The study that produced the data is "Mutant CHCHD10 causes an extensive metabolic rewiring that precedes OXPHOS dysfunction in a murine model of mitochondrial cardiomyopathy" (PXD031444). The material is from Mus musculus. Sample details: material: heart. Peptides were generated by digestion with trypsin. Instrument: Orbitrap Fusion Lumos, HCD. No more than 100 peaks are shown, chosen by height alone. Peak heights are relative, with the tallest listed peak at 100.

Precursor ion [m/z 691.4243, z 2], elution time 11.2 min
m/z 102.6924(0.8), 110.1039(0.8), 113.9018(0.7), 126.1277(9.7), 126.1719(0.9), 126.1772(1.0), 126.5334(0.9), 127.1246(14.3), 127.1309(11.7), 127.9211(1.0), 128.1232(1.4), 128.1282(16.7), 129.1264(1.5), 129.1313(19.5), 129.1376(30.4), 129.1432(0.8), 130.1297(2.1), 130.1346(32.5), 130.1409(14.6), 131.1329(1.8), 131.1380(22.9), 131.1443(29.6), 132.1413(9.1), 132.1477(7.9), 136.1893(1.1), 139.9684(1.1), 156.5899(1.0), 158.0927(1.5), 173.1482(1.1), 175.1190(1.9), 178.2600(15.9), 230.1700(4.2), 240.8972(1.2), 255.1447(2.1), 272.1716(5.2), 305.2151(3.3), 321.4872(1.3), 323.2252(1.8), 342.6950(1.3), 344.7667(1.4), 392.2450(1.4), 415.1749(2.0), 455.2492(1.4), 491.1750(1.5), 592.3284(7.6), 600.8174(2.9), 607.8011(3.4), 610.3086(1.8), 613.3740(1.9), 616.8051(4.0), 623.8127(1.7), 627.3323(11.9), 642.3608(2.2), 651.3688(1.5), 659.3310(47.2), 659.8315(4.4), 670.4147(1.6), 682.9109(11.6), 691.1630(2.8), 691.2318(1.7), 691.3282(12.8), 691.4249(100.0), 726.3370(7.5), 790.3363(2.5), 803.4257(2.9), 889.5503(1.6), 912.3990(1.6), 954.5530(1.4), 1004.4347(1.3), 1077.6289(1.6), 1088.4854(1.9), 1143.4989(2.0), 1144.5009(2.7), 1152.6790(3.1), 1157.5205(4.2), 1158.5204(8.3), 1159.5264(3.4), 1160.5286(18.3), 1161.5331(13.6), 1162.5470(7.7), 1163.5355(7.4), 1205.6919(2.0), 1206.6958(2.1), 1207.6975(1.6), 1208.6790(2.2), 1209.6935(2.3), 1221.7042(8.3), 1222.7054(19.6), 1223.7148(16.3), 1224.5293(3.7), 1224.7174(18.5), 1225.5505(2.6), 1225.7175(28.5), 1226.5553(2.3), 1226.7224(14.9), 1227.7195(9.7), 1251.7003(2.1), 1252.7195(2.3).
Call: (tmtpro)-STGGK(tmtpro)APR (good, 90%)
PTMs: a TMTpro tag on the N-terminus and a TMTpro tag on K5
Chemical formula: C47[13C]14H106N14[15N]4O17
Precursor mass error: +0.4 ppm
Share of listed intensity explained: 48%
Bonds covered: 4 of 7
Precursor neutral mass: 1380.834 Da
Annotation:
m/z 175.1190: y1
m/z 272.1716: y2
m/z 889.5503: y6
m/z 392.2450: b1
m/z 158.0927: y1-NH3
m/z 255.1447: y2-NH3
m/z 682.9109: p-NH3(2+)
m/z 691.4249: p(2+)
m/z 305.2151: whole tag
m/z 126.1277: reporter
m/z 127.1246: reporter
m/z 127.1309: reporter
m/z 128.1232: reporter
m/z 128.1282: reporter
m/z 129.1264: reporter
m/z 129.1313: reporter
m/z 129.1376: reporter
m/z 129.1432: reporter
m/z 130.1297: reporter
m/z 130.1346: reporter
m/z 130.1409: reporter
m/z 131.1329: reporter
m/z 131.1380: reporter
m/z 131.1443: reporter
m/z 132.1413: reporter
m/z 132.1477: reporter